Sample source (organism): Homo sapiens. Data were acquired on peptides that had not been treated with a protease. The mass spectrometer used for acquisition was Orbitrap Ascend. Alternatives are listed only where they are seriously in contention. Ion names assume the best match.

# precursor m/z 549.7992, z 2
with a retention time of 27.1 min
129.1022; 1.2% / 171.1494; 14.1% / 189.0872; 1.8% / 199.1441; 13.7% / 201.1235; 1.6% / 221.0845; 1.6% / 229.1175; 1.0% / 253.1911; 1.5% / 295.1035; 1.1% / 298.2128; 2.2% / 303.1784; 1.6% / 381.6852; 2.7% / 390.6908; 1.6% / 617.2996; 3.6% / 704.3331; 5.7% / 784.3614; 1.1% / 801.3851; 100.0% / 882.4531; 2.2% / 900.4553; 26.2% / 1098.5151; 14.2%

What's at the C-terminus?
Arginine (R).

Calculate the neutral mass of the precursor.
Result 1097.584 Da; calc: (m/z − 1.00728) × 2.

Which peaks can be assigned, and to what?
171.1494 = a2; 199.1441 = b2; 298.2128 = b3; 303.1784 = y2; 617.2996 = y5; 704.3331 = y6; 784.3614 = y7-NH3; 801.3851 = y7; 900.4553 = y8

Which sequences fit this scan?
VVVPSGQEQR
Match probability: 0.99